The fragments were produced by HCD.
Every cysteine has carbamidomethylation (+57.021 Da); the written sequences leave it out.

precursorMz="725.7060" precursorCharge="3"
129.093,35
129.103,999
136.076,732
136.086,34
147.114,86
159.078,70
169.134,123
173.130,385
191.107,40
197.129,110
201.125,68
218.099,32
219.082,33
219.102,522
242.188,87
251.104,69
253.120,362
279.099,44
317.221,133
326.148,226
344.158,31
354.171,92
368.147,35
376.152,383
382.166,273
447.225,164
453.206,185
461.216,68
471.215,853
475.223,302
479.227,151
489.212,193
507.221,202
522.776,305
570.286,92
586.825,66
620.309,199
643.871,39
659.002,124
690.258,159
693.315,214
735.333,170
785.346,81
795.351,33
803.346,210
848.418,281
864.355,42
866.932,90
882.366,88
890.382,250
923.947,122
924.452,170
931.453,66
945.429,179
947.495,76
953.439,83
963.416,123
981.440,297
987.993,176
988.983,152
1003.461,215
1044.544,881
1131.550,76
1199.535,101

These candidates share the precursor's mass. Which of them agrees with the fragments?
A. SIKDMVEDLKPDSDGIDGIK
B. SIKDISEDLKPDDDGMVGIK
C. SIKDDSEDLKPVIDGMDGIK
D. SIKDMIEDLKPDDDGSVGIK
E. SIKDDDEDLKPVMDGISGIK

Option C.

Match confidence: near certain, 99%
Explained peaks:
129.103	y1-H2O
1044.544	y10
173.130	a2
522.776	y10++
848.418	y8
890.382	b8
1003.461	b9
620.309	y6
987.993	y18++
735.333	y7
924.452	y17++ isotope
317.221	y3
659.002	y18+++
923.947	y17++
242.188	y2-H2O
147.114	y1
1131.550	b10
947.495	y9
201.125	b2
586.825	y11++